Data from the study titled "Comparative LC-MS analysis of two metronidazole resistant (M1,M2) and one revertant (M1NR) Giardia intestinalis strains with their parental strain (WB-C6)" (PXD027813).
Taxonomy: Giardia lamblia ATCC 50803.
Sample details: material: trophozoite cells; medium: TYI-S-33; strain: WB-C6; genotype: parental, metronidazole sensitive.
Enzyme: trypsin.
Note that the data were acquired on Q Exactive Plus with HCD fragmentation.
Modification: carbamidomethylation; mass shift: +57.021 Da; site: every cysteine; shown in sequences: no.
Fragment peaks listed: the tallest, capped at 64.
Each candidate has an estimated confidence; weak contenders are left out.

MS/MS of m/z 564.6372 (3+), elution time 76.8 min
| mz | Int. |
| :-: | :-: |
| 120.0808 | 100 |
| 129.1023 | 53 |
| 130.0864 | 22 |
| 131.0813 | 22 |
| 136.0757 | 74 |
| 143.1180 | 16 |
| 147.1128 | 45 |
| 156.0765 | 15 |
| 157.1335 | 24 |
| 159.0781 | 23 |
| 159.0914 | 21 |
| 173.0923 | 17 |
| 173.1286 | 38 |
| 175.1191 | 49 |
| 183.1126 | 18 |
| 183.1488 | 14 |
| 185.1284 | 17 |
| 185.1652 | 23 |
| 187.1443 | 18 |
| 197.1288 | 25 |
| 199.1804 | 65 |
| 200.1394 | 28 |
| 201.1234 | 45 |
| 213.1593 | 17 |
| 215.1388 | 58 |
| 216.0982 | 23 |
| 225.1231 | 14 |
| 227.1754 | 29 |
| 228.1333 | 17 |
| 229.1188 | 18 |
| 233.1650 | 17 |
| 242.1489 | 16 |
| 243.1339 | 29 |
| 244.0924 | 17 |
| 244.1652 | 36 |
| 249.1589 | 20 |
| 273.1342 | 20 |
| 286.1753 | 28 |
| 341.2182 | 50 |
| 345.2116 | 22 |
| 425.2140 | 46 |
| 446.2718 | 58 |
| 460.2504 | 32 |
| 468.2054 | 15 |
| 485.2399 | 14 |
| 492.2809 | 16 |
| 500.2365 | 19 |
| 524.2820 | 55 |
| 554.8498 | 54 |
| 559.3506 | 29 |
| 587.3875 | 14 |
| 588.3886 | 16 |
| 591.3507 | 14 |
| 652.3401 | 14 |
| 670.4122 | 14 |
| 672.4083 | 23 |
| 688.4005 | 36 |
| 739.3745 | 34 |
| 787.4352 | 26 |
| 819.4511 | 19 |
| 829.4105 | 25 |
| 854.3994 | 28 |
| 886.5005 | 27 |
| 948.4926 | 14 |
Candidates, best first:
1. IINLPSSLDSQVSYR - 0.99
PTMs: none; Elemental formula: C74H122N20O25; Bonds covered: 8 of 14; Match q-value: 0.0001; Measured neutral mass: 1690.890 Da; Residues whose order the peaks leave open: L4-L8, S13-Y14
Annotated peaks: 175.1191 y1 +R; 425.2140 y3 +SY; 524.2820 y4 +V; 652.3401 y5 +Q; 739.3745 y6 +S; 854.3994 y7 +D; 227.1754 b2 +II; 341.2182 b3 +N; 199.1804 a2; 500.2365 int PSSLD; 136.0757 immonium Y